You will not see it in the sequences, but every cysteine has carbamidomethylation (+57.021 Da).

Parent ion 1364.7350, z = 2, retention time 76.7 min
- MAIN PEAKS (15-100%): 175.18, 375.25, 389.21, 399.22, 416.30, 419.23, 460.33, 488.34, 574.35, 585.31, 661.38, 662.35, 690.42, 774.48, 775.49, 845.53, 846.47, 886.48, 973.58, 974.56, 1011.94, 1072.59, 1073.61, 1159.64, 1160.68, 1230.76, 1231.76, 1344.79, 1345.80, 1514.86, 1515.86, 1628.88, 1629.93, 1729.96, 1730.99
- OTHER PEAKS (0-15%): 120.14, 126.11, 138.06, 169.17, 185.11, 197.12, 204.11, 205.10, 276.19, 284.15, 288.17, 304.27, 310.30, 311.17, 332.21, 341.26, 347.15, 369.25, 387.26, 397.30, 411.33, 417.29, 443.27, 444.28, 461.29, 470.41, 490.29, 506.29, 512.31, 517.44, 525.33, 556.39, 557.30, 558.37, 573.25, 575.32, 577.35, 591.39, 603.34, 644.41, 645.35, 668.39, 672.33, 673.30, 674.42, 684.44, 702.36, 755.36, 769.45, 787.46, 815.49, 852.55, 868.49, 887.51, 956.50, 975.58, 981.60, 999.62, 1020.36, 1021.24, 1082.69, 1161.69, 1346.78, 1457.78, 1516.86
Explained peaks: {"Imm-F": 120.14, "y1": 175.18, "b2": 185.11, "y2": 288.17, "a3": 304.27, "b3": 332.21, "y3-H2O": 341.26, "b4": 389.21, "y4": 416.30, "a5": 460.33, "b5-H2O": 470.41, "b5": 488.34, "y5": 517.44, "y6-H2O": 556.39, "y6-NH3": 557.30, "y6": 574.35, "b6-H2O": 585.31, "b6": 603.34, "y7-NH3": 644.41, "y7": 661.38, "y7 iso1": 662.35, "b7-H2O": 672.33, "b7": 690.42, "b8-H2O": 769.45, "y8": 774.48, "y8 iso1": 775.49, "b8": 787.46, "y9": 845.53, "y9 iso1": 846.47, "b9-H2O": 868.49, "b9": 886.48, "b9 iso1": 887.51, "y10-NH3": 956.50, "y10": 973.58, "y10 iso1": 974.56, "b10-H2O": 981.60, "b10": 999.62, "y21++": 1020.36, "y11": 1072.59, "y11 iso1": 1073.61, "b11-H2O": 1082.69, "y12": 1159.64, "y12 iso1": 1160.68, "y13": 1230.76, "y13 iso1": 1231.76, "y14": 1344.79, "y14 iso1": 1345.80, "y15": 1457.78, "y16": 1514.86, "y16 iso1": 1515.86, "y17": 1628.88, "y17 iso1": 1629.93, "y18": 1729.96, "y18 iso1": 1730.99}
Top candidate: LAFGVDSPVITNGLNASVQAISGTGALR
Conf.: very high, 99%
Modifications: none
Molecular formula: C119H198N34O39
Monoisotopic mass: 2727.4555 Da
Precursor error: -0.0 ppm
Cleavages seen: 25 of 27
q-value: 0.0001
Protein: Aspartate aminotransferase, mitochondrial (A0A913X1C6)
Protein positions: 108-135
Taxon: Exaiptasia diaphana
Stretches of unproven order: L1-A2, G25-A26

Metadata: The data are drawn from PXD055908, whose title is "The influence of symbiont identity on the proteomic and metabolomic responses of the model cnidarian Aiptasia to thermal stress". Organism: Exaiptasia diaphana. Sample details: material: host tissue fraction (symbionts removed). Proteins were digested with trypsin. Spectra were acquired by HCD fragmentation; the instrument was Orbitrap Fusion Lumos. Expect fragment mass errors of up to 0.5 m/z.